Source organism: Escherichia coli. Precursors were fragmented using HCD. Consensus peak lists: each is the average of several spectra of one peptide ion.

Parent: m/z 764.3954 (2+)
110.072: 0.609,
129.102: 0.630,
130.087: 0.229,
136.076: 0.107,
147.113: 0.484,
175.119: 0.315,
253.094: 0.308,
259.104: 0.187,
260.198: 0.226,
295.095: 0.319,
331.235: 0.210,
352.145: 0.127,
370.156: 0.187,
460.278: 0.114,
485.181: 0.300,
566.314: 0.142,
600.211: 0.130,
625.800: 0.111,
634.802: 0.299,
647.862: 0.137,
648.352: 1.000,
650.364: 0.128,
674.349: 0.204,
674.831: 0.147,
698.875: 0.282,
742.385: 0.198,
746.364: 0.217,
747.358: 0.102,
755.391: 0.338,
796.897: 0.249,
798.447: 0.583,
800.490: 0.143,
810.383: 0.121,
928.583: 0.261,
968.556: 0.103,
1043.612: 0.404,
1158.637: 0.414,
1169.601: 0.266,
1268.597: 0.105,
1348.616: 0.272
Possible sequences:
- MTHDN(+0.98)KLQVEAIK	confident
Modifications: deamidation on N5; Elemental formula: C65H110N18O22S; Theoretical neutral mass: 1526.7763 Da; Bond coverage: 10 of 12; From protein: Aspartate carbamoyltransferase regulatory chain (pyrI, P0A7F3); Organism: Escherichia coli
Fragment ions:
- 110.072: Imm-H
- 129.102: y1-H2O
- 130.087: y1-NH3
- 147.113: y1
- 253.094: internal HD
- 260.198: y2
- 331.235: y3
- 352.145: b3-H2O
- 370.156: b3
- 460.278: y4
- 485.181: b4
- 600.211: b5
- 625.800: b11-H2O(2+)
- 634.802: b11(2+)
- 648.352: y11(2+)
- 698.875: y12(2+)
- 755.391: parent-H2O(2+)
- 800.490: y7
- 928.583: y8
- 1043.612: y9
- 1158.637: y10
- 1268.597: b11